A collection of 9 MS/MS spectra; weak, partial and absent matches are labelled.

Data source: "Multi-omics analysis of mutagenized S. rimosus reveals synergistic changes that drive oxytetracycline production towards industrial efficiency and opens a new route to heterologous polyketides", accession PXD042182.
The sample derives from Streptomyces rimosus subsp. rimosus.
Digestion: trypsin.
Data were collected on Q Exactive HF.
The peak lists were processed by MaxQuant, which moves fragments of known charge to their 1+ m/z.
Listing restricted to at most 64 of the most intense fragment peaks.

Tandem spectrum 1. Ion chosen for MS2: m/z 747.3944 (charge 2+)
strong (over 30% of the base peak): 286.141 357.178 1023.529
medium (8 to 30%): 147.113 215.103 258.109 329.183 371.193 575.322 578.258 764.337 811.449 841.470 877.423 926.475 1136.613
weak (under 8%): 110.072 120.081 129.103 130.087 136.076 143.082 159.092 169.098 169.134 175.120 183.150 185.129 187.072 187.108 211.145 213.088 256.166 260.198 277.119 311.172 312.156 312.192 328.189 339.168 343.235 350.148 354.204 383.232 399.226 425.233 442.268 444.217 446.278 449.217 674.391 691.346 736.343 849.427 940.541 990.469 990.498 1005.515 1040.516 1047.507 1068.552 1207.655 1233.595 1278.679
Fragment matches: {"147.113": "y1", "260.198": "y2", "446.278": "y3", "575.322": "y4", "674.391": "y5", "811.449": "y6", "926.475": "y7", "1023.529": "y8", "1136.613": "y9", "1207.655": "y10", "1278.679": "y11", "215.103": "b2", "286.141": "b3", "357.178": "b4", "1047.507": "b10", "1233.595": "b11", "129.103": "y1-18", "130.087": "y1-17", "1005.515": "y8-18", "339.168": "b4-18", "187.108": "a2", "329.183": "a4", "143.082": "internal-AA", "183.150": "internal-LP-28", "185.129": "internal-AL", "187.072": "internal-DA", "211.145": "internal-LP", "213.088": "internal-PD", "256.166": "internal-AAL", "258.109": "internal-DAA", "350.148": "internal-PDH", "371.193": "internal-DAAL", "449.217": "internal-PDHV", "578.258": "internal-PDHVE", "764.337": "internal-PDHVEW", "110.072": "immonium H", "159.092": "immonium W"}
Proposed sequence: VDAALPDHVEWLK selected as M+1 (99%)
Formula: C69H105N17O20
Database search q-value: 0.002
Stretches of unproven order: V1-D2

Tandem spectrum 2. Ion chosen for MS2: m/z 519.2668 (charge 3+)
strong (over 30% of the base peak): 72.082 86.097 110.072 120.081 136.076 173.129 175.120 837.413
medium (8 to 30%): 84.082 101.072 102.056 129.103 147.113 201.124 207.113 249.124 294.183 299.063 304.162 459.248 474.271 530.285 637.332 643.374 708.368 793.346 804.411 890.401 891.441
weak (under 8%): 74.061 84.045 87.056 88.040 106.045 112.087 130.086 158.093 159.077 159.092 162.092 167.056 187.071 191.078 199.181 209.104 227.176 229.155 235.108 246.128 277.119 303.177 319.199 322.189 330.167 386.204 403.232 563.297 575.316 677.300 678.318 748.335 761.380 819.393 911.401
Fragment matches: {"175.120": "y1", "322.189": "y2", "459.248": "y3", "530.285": "y4", "643.374": "y5", "677.300": "b7", "748.335": "b8", "911.401": "b9", "158.093": "y1-17", "87.056": "a2", "84.045": "immonium E-18", "86.097": "immonium L/I", "101.072": "immonium Q", "102.056": "immonium E", "110.072": "immonium H", "112.087": "immonium R-17", "120.081": "immonium F", "136.076": "immonium Y"}
Proposed sequence: GGPHEQAAYLAHFR selected as M+2 (90%)
Formula: C70H100N22O19
Stretches of unproven order: G1-A7

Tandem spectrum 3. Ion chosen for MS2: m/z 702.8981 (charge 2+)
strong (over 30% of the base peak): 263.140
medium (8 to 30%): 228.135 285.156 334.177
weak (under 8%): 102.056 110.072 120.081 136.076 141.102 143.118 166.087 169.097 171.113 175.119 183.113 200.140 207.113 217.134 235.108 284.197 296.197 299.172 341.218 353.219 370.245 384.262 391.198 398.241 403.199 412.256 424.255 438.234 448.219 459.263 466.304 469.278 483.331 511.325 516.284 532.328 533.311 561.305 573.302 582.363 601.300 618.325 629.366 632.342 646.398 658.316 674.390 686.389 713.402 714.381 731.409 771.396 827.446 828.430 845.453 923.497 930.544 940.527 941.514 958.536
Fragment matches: {"166.087": "y1", "263.140": "y2", "334.177": "y3", "674.390": "y7", "228.135": "b2", "285.156": "b3", "398.241": "b4", "561.305": "b5", "618.325": "b6", "731.409": "b7", "845.453": "b9", "958.536": "b10", "601.300": "b6-17", "713.402": "b7-18", "714.381": "b7-17", "827.446": "b9-18", "828.430": "b9-17", "940.527": "b10-18", "941.514": "b10-17", "200.140": "a2", "370.245": "a4", "533.311": "a5", "930.544": "a10", "141.102": "internal-AP-28", "143.118": "internal-LG-28", "169.097": "internal-AP", "171.113": "internal-LG", "284.197": "internal-LGI", "341.218": "internal-LGGL", "391.198": "internal-GIYG", "120.081": "immonium F", "136.076": "immonium Y"}
Proposed sequence: NLGIYGLGGLIAPF (99%)
Formula: C68H105N15O17
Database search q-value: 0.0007
Peptide ends: one end was not made by the enzyme
Stretches of unproven order: N1-L2

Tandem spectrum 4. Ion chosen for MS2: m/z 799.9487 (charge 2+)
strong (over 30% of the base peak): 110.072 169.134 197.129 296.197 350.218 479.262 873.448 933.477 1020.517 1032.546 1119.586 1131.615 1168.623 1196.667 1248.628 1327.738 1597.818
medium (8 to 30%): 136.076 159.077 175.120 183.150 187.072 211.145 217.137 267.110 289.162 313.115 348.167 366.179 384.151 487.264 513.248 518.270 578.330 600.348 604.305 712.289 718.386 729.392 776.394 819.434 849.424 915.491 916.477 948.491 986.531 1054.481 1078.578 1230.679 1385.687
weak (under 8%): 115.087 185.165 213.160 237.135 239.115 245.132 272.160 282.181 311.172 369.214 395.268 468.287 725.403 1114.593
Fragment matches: {"175.120": "y1", "518.270": "y5", "718.386": "y7", "819.434": "y8", "933.477": "y9", "1032.546": "y10", "1131.615": "y11", "1230.679": "y12", "1327.738": "y13", "159.077": "b2", "272.160": "b3", "369.214": "b4", "468.287": "b5", "1114.593": "y11-17", "296.197": "internal-PVV", "395.268": "internal-PVVV"}
Proposed sequence: TGLPVVVNTSLNTAGR (99%)
Formula: C68H119N21O23
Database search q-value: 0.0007
Stretches of unproven order: T1-G2, S10-L11, N12-G15

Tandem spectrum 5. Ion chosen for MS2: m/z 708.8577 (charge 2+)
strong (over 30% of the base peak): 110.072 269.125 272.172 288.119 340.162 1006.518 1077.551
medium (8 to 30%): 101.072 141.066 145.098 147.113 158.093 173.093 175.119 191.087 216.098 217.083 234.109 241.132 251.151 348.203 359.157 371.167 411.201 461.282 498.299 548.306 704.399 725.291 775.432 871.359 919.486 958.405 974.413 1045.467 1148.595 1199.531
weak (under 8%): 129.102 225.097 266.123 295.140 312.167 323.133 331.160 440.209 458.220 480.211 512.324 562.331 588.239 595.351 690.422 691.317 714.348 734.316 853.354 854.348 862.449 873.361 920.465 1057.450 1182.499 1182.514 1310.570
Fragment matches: {"147.113": "y1", "548.306": "y5", "704.399": "y7", "775.432": "y8", "919.486": "y10", "1006.518": "y11", "1077.551": "y12", "1148.595": "y13", "141.066": "b2", "269.125": "b3", "340.162": "b4", "411.201": "b5", "129.102": "y1-18", "323.133": "b4-17", "241.132": "a3", "312.167": "a4", "216.098": "internal-ASG", "331.160": "internal-GVSS", "101.072": "immonium Q"}
Proposed sequence: [+26.0157]-GGQAASGSAGVSSQVK (90%)
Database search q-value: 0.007
Stretches of unproven order: G1-G2, G7-S8, G10-V11, S12-V15

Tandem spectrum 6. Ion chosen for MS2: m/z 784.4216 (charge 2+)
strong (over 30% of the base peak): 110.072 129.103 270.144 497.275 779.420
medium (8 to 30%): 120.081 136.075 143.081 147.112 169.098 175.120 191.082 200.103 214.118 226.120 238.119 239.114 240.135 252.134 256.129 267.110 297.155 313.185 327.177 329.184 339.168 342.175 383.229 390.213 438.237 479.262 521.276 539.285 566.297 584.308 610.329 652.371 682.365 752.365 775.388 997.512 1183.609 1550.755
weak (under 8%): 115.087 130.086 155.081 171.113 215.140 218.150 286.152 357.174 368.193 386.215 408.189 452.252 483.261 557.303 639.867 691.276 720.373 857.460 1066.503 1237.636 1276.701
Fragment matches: {"175.120": "y1", "682.365": "y6", "997.512": "y9", "1183.609": "y11", "200.103": "b2", "313.185": "b3", "286.152": "y2-18", "1237.636": "y12-17", "775.388": "prec-17^2+", "110.072": "immonium H"}
Proposed sequence: QALASVESVHAVAER selected as M+1 (45%); alternatively other (55%)

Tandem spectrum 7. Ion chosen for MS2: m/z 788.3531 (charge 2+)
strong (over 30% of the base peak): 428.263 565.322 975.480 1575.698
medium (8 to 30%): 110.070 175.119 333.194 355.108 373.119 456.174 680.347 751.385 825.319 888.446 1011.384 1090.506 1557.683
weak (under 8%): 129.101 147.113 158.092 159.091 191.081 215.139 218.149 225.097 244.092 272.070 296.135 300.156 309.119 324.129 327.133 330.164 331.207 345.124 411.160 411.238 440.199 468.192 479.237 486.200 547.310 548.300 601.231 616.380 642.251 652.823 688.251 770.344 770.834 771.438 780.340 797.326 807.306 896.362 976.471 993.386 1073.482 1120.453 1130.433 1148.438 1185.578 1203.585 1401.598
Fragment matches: {"175.119": "y1", "331.207": "y3", "428.263": "y4", "565.322": "y5", "680.347": "y6", "751.385": "y7", "888.446": "y8", "975.480": "y9", "1090.506": "y10", "1203.585": "y11", "652.823": "y12^2+", "272.070": "b3", "373.119": "b4", "486.200": "b5", "601.231": "b6", "688.251": "b7", "825.319": "b8", "896.362": "b9", "1011.384": "b10", "1148.438": "b11", "1401.598": "b14", "158.092": "y1-17", "411.238": "y4-17", "548.300": "y5-17", "479.237": "y9-18^2+", "1073.482": "y10-17", "1185.578": "y11-18", "355.108": "b4-18", "468.192": "b5-18", "807.306": "b8-18", "993.386": "b10-18", "1130.433": "b11-18", "345.124": "a4", "797.326": "a8", "1120.453": "a11", "1575.698": "prec", "215.139": "internal-TL", "225.097": "internal-SH", "296.135": "internal-SHA", "324.129": "internal-HAD", "330.164": "internal-TLD", "411.160": "internal-DSHA", "110.070": "immonium H"}
Proposed sequence: C[+39.9949]GATLDSHADHPGVR (70%); alternatively other (30%)

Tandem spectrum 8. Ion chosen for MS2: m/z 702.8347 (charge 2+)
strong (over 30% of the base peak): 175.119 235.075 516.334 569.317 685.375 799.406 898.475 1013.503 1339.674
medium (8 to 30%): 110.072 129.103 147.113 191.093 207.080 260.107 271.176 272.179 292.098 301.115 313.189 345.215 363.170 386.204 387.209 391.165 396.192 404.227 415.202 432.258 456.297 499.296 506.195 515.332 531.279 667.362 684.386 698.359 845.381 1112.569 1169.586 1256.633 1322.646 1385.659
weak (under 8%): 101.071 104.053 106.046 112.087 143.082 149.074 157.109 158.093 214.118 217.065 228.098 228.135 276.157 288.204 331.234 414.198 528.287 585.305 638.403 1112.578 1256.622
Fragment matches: {"175.119": "y1", "432.258": "y4", "569.317": "y5", "698.359": "y6", "799.406": "y7", "898.475": "y8", "1013.503": "y9", "1112.569": "y10", "1169.586": "y11", "585.305": "y11^2+", "1256.622": "y12", "235.075": "b2", "292.098": "b3", "391.165": "b4", "506.195": "b5", "157.109": "y1-18", "158.093": "y1-17", "217.065": "b2-18", "228.098": "b3-64", "207.080": "a2", "363.170": "a4", "104.053": "immonium M", "110.072": "immonium H", "112.087": "immonium R-17"}
Proposed sequence: M[+15.9949]SGVDVTEHGTVR selected as M+1 (99%)
Formula: C56H94N18O22S
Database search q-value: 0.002
Stretches of unproven order: G10-V12

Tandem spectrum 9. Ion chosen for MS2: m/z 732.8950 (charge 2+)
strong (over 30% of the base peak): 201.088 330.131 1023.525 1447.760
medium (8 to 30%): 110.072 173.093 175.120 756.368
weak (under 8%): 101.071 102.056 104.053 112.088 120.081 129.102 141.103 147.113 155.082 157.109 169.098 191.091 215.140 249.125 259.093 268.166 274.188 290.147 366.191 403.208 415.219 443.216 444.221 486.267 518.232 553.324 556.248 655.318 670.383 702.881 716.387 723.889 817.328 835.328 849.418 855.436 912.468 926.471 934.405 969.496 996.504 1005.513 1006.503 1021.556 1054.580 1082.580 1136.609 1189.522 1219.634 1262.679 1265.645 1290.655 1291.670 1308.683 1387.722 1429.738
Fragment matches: {"175.120": "y1", "553.324": "y5", "996.504": "y9", "1308.683": "y12", "912.468": "b8", "969.496": "b9", "1082.580": "b10", "1219.634": "b11", "1290.655": "b12", "157.109": "y1-18", "366.191": "y3-17", "1291.670": "y12-17", "1054.580": "a10", "1262.679": "a12", "723.889": "prec-18^2+", "102.056": "immonium E", "110.072": "immonium H", "112.088": "immonium R-17"}
Proposed sequence: RVNVGWAEGLHAR (99%)
Formula: C64H101N23O17
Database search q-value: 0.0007
Stretches of unproven order: V2-V4, G5-E8